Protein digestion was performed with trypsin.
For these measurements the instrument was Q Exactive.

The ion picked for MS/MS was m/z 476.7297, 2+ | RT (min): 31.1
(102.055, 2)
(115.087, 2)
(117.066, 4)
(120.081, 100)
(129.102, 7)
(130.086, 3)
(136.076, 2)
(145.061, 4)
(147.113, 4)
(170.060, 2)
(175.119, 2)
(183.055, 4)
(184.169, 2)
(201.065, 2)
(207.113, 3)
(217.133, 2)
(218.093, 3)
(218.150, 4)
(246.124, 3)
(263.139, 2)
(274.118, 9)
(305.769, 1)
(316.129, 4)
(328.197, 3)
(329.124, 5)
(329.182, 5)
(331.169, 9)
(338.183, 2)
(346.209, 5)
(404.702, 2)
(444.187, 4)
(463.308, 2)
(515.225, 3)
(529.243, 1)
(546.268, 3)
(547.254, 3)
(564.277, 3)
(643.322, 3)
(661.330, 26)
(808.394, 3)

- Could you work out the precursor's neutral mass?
  951.445 Da, i.e. (m/z − 1.00728) × 2.

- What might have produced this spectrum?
  GSFPW(+31.99)QAK - 90%

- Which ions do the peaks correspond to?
  147.113 → y1
218.150 → y2
346.209 → y3
564.277 → y4
661.330 → y5
331.169 → y5++
808.394 → y6
404.702 → y6++
145.061 → b2
129.102 → y1-H2O
130.086 → y1-NH3
328.197 → y3-H2O
329.182 → y3-NH3
546.268 → y4-H2O
547.254 → y4-NH3
274.118 → b3-H2O
117.066 → a2
316.129 → int. PW(+31.99)
444.187 → int. PW(+31.99)Q
515.225 → int. PW(+31.99)QA
120.081 → immonium F

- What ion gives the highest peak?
  That peak, m/z 120.081, is immonium F: the immonium ion of phenylalanine.

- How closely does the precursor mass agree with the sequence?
  Computed m/z 476.7298, giving -0.2 ppm error.

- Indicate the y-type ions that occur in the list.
  y1, y2, y3, y4, y5 and y6.